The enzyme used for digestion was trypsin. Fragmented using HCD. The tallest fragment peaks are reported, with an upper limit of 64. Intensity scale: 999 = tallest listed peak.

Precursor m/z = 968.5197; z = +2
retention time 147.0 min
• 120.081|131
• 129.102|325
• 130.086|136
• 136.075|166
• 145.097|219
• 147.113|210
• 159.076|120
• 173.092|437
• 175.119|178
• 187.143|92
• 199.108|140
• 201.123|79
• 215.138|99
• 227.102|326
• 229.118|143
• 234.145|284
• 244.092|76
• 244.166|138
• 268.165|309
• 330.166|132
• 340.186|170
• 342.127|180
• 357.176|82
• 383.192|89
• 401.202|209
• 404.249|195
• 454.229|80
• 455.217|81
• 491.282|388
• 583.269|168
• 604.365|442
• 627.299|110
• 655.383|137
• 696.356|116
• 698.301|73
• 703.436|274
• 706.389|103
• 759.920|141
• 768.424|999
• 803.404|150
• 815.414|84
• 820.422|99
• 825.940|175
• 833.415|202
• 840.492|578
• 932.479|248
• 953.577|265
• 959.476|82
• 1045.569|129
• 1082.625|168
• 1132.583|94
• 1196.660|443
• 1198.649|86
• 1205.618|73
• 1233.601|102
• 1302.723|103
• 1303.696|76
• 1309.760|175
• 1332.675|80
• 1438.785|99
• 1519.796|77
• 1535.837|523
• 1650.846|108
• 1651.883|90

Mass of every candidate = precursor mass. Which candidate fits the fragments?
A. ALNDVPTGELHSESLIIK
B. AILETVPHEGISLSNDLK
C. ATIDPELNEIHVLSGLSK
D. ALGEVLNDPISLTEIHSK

ATIDPELNEIHVLSGLSK, choice C.

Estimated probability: 99%
Peak annotations:
  129.102 y1-H2O
  130.086 y1-NH3
  145.097 a2
  147.113 y1
  173.092 b2
  187.143 int(TI-CO)
  199.108 int(PE-CO)
  201.123 int(LS)
  215.138 int(TI)
  227.102 int(PE)
  229.118 int(ID)
  234.145 y2
  244.092 int(NE)
  268.165 b3-H2O
  330.166 int(TID)
  340.186 int(PEL)
  342.127 int(DPE)
  357.176 int(ELN)
  383.192 b4-H2O
  401.202 b4
  404.249 y4
  454.229 int(PELN)
  491.282 y5
  583.269 int(PELNE)
  604.365 y6
  627.299 b6
  655.383 y12 2+
  696.356 int(PELNEI)
  703.436 y7
  768.424 y14 2+
  825.940 y15 2+
  840.492 y8
  953.577 y9
  1082.625 y10
  1196.660 y11
  1205.618 a11
  1233.601 b11
  1332.675 b12
  1438.785 y13
  1535.837 y14